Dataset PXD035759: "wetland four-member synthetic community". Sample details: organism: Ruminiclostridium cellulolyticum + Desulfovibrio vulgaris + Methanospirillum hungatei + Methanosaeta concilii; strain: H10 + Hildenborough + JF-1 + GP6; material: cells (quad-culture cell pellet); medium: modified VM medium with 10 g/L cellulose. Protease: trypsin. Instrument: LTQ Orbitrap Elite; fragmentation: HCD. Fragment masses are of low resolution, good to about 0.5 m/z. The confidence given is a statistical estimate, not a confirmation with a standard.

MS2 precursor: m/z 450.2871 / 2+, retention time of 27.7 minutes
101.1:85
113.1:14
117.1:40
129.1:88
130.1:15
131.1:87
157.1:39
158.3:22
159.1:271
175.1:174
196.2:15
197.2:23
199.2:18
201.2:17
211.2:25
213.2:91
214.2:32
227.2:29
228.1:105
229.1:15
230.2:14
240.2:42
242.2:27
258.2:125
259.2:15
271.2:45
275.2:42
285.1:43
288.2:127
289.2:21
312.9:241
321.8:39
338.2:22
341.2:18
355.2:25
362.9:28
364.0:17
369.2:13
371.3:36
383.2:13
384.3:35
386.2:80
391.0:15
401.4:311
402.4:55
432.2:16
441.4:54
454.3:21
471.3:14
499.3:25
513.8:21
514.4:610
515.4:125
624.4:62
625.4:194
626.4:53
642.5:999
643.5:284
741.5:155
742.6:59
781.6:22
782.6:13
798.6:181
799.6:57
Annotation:
m/z 175.1: y1
m/z 288.2: y2
m/z 401.4: y3
m/z 514.4: y4
m/z 642.5: y5
m/z 321.8: y5++
m/z 741.5: y6
m/z 371.3: y6++
m/z 798.6: y7
m/z 159.1: b2
m/z 258.2: b3
m/z 386.2: b4
m/z 499.3: b5
m/z 157.1: y1-H2O
m/z 271.2: y2-NH3
m/z 384.3: y3-NH3
m/z 624.4: y5-H2O
m/z 625.4: y5-NH3
m/z 781.6: y7-NH3
m/z 240.2: b3-H2O
m/z 131.1: a2
m/z 441.4: precursor-H2O++
m/z 402.4: y3 M+1
m/z 515.4: y4 M+1
m/z 626.4: y5-NH3 M+1
m/z 643.5: y5 M+1
m/z 742.6: y6 M+1
m/z 782.6: y7-NH3 M+1
m/z 799.6: y7 M+1
First choice: TGVQIILR
Match confidence: 0.99
Elemental formula: C40H74N12O11
Theoretical neutral mass: 898.5600 Da
Error: -0.4 ppm
Intensity explained: 78%
Bond coverage: 7 of 7
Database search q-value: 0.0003
Protein's organism: Ruminiclostridium cellulolyticum
Observed mass: 898.560 Da